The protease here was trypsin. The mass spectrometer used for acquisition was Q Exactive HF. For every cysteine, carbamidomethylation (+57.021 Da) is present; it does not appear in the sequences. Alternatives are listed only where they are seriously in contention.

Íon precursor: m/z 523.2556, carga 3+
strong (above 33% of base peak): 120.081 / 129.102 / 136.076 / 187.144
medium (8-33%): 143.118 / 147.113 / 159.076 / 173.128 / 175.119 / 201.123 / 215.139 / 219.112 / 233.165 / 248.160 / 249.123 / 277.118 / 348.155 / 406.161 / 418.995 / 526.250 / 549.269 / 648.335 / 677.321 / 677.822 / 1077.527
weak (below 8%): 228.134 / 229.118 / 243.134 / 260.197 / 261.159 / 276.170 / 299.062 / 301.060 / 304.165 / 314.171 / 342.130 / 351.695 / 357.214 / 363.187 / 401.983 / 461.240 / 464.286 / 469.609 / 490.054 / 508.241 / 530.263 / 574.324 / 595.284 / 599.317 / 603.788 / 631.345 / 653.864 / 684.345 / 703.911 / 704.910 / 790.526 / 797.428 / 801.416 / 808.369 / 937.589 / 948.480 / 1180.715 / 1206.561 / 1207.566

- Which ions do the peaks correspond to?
  147.113 (y1) | 248.160 (y2) | 363.187 (y3) | 549.269 (y4) | 648.335 (y5) | 808.369 (y6) | 219.112 (b2) | 348.155 (b3) | 461.240 (b4) | 574.324 (b5) | 631.345 (b6) | 129.102 (y1-18) | 314.171 (internal AEL) | 120.081 (imm. F)

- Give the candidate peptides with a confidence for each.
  {"FAELLGECVWDTK": 0.99}

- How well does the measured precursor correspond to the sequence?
  Since the calculated m/z is 523.2536, the error works out to +3.9 ppm.